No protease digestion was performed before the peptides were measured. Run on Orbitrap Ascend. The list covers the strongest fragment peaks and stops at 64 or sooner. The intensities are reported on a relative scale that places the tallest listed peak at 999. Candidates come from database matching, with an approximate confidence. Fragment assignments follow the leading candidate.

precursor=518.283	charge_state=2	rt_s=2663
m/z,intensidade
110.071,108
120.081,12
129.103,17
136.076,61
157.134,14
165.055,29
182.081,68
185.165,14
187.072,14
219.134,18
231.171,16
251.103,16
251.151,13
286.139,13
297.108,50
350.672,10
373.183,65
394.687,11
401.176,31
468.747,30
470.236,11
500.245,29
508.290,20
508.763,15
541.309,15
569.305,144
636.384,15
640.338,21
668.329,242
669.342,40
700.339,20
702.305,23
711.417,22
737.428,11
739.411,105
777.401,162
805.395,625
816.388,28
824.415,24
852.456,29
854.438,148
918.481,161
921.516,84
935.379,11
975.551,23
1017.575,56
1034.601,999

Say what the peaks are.
y2 +LV at 231.17; b3 +RED at 401.18; b4 +V at 500.25; b6 +PA at 668.33; b7 +H at 805.40; b8 +L at 918.48; b7-NH3++ at 394.69; a3 at 373.18; a6 at 640.34; a7 at 777.40; imm. H at 110.07

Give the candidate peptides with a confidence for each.
REDVPAHLV (confidence 99%)
Likely co-fragmented peptide: RTDPVVADY/2 at m/z 518.26, with y1 at 182.08; y2 at 297.11; b4 at 470.24; b5 at 569.31; b7 at 739.41; b8 at 854.44